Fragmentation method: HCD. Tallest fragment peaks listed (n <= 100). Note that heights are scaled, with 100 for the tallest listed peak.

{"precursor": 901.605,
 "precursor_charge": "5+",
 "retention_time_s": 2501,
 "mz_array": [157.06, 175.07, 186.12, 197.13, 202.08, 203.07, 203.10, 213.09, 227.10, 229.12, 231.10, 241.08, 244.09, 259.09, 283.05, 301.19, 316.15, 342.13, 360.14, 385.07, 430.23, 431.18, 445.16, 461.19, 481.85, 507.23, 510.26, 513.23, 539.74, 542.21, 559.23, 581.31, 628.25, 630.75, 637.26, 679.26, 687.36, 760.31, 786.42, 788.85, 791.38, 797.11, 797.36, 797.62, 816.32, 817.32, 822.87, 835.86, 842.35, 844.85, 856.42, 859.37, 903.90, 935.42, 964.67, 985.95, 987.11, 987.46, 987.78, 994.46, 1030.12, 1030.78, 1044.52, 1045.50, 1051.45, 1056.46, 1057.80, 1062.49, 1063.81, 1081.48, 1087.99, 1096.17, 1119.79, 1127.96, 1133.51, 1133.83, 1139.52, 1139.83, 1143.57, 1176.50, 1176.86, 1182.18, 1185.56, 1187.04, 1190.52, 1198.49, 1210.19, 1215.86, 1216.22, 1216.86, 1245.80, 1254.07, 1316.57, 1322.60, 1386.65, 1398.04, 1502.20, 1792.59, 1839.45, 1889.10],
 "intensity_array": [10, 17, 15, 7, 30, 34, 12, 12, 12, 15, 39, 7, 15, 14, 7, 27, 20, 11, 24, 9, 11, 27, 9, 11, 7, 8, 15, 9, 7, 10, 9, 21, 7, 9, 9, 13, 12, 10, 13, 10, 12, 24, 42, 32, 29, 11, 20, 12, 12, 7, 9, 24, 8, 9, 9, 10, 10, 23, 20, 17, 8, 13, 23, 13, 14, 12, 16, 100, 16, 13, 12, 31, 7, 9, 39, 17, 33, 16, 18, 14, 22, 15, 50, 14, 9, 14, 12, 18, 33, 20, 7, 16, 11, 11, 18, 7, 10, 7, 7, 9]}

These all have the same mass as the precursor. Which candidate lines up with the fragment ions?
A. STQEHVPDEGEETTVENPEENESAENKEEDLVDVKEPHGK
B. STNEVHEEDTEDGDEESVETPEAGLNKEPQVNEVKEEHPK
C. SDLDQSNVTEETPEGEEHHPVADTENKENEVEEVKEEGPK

Candidate C. Per candidate, the matched b and y ions number 1 for A, 1 for B and 21 for C.

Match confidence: firm
Assigned peaks: {"y3": 301.19, "y4": 430.23, "y6": 687.36, "y7": 786.42, "y9": 1044.52, "y10": 1143.57, "y12": 1386.65, "y17^2+": 994.46, "y21^2+": 1185.56, "y22^2+": 1254.07, "y23^2+": 1322.60, "y26^3+": 987.11, "y27^3+": 1030.12, "y28^3+": 1062.49, "y29^3+": 1096.17, "y31^3+": 1182.18, "y32^3+": 1215.86, "b2": 203.07, "b3": 316.15, "b4": 431.18, "b5": 559.23, "b7": 760.31, "b8": 859.37, "y16-NH3^2+": 935.42, "y17-NH3^2+": 985.95, "b5-NH3": 542.21, "b6-H2O": 628.25, "b8-NH3": 842.35, "a2": 175.07, "internal-TEE-H2O": 342.13, "internal-TEE": 360.14, "internal-DQSN": 445.16, "internal-TEET": 461.19, "internal-PEGEEH": 679.26, "y26^3+ 13C": 987.46}